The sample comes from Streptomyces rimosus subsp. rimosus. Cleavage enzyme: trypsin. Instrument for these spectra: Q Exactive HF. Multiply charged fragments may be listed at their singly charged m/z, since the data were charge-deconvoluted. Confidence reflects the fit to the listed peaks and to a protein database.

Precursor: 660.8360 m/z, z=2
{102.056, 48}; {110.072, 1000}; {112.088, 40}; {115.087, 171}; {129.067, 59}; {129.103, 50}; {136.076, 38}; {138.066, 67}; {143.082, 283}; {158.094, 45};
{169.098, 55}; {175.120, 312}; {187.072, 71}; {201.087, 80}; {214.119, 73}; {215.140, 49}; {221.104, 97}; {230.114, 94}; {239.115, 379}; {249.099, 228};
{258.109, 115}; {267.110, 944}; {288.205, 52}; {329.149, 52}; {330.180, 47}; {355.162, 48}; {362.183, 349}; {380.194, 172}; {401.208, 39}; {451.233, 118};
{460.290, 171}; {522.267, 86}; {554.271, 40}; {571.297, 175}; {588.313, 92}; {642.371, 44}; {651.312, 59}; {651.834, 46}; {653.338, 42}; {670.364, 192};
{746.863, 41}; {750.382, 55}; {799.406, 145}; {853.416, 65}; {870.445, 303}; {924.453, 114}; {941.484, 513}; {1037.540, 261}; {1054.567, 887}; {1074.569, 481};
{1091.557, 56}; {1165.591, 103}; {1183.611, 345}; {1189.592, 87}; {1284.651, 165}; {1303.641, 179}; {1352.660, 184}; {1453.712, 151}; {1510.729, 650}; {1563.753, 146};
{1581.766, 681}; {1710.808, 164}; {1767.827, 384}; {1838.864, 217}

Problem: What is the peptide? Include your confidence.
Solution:
* HELAAEVGQRPN (firm)

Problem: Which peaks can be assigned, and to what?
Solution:
y2 230.114
y5 571.297
y6 670.364
y7 799.406
y8 870.445
y9 941.484
y10 1054.567
y11 1183.611
b2 267.110
b3 380.194
b4 451.233
b5 522.267
b6 651.312
b7 750.382
b10 1091.557
y5-NH3 554.271
y6-NH3 653.338
y8-NH3 853.416
y9-NH3 924.453
y10-NH3 1037.540
y11-H2O 1165.591
b2-H2O 249.099
b3-H2O 362.183
a2 239.115
parent-H2O(2+) 651.834
int. AA-CO 115.087
int. AA 143.082
int. AE 201.087
E immonium 102.056
H immonium 110.072
R-NH3 immonium 112.088

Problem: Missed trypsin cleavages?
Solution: It has none.

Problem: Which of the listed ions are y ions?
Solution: y2, y5, y6, y7, y8, y9, y10 and y11.

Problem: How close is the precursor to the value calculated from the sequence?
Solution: The mass error is -0.6 ppm, as the calculated m/z is 660.8364.